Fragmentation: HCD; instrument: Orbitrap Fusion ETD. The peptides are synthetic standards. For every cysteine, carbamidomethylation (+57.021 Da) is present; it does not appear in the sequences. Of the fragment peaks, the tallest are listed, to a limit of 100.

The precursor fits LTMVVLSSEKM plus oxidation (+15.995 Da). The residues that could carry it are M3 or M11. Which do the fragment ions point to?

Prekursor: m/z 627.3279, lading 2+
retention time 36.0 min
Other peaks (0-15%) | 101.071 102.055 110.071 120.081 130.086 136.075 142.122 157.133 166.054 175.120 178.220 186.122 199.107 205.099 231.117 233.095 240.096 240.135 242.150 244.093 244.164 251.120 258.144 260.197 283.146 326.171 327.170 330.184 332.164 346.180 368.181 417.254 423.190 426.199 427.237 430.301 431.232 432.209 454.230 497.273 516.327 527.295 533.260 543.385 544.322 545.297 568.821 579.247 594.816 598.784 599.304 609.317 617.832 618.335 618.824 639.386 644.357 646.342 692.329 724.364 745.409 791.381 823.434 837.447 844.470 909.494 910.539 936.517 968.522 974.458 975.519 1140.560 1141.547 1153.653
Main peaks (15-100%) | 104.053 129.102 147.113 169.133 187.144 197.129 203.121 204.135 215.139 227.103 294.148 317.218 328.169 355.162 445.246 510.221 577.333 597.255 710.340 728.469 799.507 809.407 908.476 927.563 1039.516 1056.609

So it is M11: LTMVVLSSEKM(ox). With the modification on M11 there is a fit to y5+ at 597.255, y6+ at 710.340 and y7+ at 809.407; with it on M3 there is not.

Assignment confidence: high
Assigned peaks: 809.41 -> y7+; 710.34 -> y6+; 597.26 -> y5+; 328.17 -> b3-H2O+; 908.48 -> y8+; 1039.52 -> y9+; 197.13 -> b2-H2O+; 215.14 -> b2+; 294.15 -> y2+; 104.05 -> imm. M; 187.14 -> a2+; 445.25 -> b4+; 510.22 -> y4+; 346.18 -> b3+; 745.41 -> y7-CH4SO+; 332.16 -> int. TMV; 646.34 -> y6-CH4SO+; 417.25 -> a4+; 544.32 -> b5+; 909.49 -> y8+ 13C; 166.05 -> y1+; 431.23 -> int. TMVV; 533.26 -> y5-CH4SO+; 975.52 -> y9-CH4SO+; 1140.56 -> y10+; 330.18 -> int. MVV; 423.19 -> y3+; 844.47 -> y8-CH4SO+; 427.24 -> b4-H2O+; 579.25 -> y5-H2O+; 692.33 -> y6-H2O+; 1141.55 -> y10+ 13C; 102.06 -> imm. E; 516.33 -> a5+; 639.39 -> b6-H2O+; 432.21 -> int. SSEK